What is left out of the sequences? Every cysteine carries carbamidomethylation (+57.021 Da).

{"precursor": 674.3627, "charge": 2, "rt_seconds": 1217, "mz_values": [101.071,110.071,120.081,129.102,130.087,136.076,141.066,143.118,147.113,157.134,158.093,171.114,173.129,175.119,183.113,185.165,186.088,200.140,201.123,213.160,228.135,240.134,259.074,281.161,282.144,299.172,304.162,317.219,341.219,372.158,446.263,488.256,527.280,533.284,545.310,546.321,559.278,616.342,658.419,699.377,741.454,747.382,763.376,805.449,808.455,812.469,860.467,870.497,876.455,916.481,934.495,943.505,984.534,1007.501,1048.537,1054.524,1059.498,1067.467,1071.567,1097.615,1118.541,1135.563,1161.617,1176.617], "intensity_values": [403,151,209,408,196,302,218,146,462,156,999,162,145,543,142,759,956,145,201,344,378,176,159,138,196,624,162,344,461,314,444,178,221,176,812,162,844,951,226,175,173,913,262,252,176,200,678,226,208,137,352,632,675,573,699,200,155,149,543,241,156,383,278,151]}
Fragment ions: {"175.119": "y1", "304.162": "y2", "545.310": "y5", "616.342": "y6", "747.382": "y7", "860.467": "y8", "1007.501": "y9", "1135.563": "y10", "213.160": "b2", "341.219": "b3", "488.256": "b4", "158.093": "y1-NH3", "943.505": "y9-CH4SO", "1071.567": "y10-CH4SO", "1118.541": "y10-NH3", "559.278": "y10-H2O++", "185.165": "a2", "101.071": "Q immonium"}
Proposed peptides:
1. IVQM[Oxidation]LMAGAIER: fairly confident, 95%
PTMs: oxidation on M4
Error: +4.3 ppm
Share of listed intensity explained: 46%
Source protein: Flagellar secretion chaperone FliS (fliS, Q9KQ65)
Neutral mass: 1346.711 Da
Residues the ladder does not order: I1-V2, G8-I10

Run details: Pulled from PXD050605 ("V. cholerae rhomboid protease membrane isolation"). Organism of origin: Vibrio cholerae O1 biovar El Tor str. N16961. Recorded for this sample: strain: N16961; material: membrane fraction; fraction: gel band 10. Digestion protease: trypsin. The measurements were made on Orbitrap Fusion Lumos.